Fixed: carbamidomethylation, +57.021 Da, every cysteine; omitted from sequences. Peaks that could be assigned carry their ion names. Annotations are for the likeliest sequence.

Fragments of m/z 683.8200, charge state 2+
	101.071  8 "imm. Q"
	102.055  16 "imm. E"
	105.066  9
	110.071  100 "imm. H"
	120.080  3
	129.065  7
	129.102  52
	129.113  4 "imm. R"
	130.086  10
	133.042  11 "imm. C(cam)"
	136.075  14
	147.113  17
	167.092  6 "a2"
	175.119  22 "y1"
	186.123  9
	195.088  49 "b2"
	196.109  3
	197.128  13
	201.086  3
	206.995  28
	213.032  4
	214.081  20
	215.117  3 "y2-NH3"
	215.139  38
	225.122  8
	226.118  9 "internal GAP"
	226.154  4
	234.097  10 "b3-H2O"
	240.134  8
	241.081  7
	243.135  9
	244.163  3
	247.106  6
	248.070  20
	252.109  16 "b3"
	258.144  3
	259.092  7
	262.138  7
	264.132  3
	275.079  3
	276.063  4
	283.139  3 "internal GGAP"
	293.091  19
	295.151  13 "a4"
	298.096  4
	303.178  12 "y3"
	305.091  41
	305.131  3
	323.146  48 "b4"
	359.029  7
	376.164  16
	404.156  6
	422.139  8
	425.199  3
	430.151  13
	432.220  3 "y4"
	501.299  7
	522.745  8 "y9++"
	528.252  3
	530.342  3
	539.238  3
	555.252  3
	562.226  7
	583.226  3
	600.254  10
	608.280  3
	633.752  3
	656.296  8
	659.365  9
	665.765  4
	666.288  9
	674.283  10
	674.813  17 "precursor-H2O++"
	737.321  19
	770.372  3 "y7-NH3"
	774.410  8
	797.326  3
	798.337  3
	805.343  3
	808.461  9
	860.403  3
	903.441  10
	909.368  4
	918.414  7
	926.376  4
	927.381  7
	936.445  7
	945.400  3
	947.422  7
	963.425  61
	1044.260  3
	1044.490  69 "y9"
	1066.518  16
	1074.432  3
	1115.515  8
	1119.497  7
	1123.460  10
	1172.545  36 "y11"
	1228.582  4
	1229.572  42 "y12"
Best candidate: HGGAPCQNLEAGR - 0.99
Matched intensity: 41%
Bonds covered: 7 of 12
Protein match: Agrin (AGRN, O00468)
Order taken from the database: P5-L9, A11-G12
Likely interfering peptide: ELEEQHGIHCN (2+, m/z 683.30): b2 243.135, y2 293.091, y3 430.151, y5 600.254, b8 936.445, y9 1123.460

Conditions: The sample analysed here came from Homo sapiens. Sample conditions: strain: OVISE; material: cultured cells; genotype: ARID1A mutant with tet-inducible wild-type ARID1A; treatment: doxycycline (ARID1A induction); dose: 1 µg/ml; time: 96 h; medium: RPMI 1640 with 10% fetal calf serum. The experiment used HCD for fragmentation.